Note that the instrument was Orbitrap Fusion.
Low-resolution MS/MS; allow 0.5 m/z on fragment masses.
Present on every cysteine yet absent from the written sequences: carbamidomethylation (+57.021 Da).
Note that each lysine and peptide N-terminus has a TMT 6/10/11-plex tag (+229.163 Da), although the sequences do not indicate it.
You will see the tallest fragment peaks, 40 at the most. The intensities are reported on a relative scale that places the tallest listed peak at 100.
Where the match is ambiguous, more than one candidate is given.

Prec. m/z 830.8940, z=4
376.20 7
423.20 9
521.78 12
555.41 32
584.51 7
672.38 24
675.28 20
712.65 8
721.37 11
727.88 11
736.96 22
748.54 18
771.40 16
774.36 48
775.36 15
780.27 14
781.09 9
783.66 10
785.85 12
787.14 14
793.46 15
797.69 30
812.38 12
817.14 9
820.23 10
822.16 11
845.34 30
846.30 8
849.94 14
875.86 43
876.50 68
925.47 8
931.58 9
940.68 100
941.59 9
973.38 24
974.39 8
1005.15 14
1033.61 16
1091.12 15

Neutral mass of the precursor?
Applying (m/z − 1.00728) × 4 yields 3319.547 Da.

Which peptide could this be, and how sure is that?
DSDQVAQS[Phospho]DGEESPAAEEQLLGEHIK
Estimated confidence: 0.99

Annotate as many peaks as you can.
y1 376.20; y5 812.38; y6 925.47; y11²⁺ 748.54; y13³⁺ 555.41; y14²⁺ 875.86; y14³⁺ 584.51; y15²⁺ 940.68; y16²⁺ 1005.15; y17²⁺ 1033.61; y18²⁺ 1091.12; y18³⁺ 727.88; b4 675.28; b5 774.36; b6 845.34; b7 973.38; b13-H3PO4²⁺ 780.27; b13-H2O²⁺ or y20-H2O³⁺ 820.23; b5 13C 775.36; b6 13C 846.30; b7 13C 974.39

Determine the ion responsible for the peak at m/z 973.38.
The peak at m/z 973.38 belongs to b7, i.e. the first 7 residues (DSDQVAQ), charge 1+.

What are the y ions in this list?
y1, y5, y6, y11, y13, y14, y15, y16, y17 and y18.

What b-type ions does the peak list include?
b4, b5, b6 and b7.